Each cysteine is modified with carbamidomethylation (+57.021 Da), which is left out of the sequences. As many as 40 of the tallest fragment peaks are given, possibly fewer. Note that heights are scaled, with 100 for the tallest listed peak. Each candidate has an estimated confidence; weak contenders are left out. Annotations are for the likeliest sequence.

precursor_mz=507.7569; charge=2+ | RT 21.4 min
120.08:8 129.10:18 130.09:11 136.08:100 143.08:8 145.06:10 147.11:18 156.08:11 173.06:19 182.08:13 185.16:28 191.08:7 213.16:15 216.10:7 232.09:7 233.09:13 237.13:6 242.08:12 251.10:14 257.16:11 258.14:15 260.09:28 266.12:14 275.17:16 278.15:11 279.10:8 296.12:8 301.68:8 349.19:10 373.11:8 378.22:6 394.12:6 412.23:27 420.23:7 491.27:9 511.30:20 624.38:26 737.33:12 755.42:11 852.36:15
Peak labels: {"147.11": "y1 +K", "275.17": "y2 +Q", "412.23": "y3 +H", "511.30": "y4 +V", "624.38": "y5 +L", "755.42": "y6 +M", "378.22": "y6++", "173.06": "b2 +DG", "260.09": "b3 +S", "129.10": "y1-H2O", "130.09": "y1-NH3", "257.16": "y2-H2O", "258.14": "y2-NH3", "242.08": "b3-H2O", "373.11": "b4-H2O", "145.06": "a2", "232.09": "a3"}
What it could be:
  DGSMLVHQK [almost certain]
PTMs: none | Calculated mass: 1013.4964 Da | Neutral mass: 1013.499 Da | Peptide ends: one end was not made by the enzyme | Order not fixed by the main ion series: D1-G2

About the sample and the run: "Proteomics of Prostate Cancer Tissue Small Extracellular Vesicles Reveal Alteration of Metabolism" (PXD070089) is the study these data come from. The analysed material came from Mus musculus. The study compares the proteome of small extracellular vesicles isolated from orthotopic prostate tumours in nude mice with those from normal prostate tissue, to find metabolic changes linked to prostate cancer. Tumours came from implanted luciferase-labelled prostate cancer cells, and tissues were harvested after four weeks. Sample details: material: prostate tissue small extracellular vesicles; extract: ultracentrifugation with iodixanol density cushion. The protease here was trypsin. Setup: Q Exactive HF, HCD.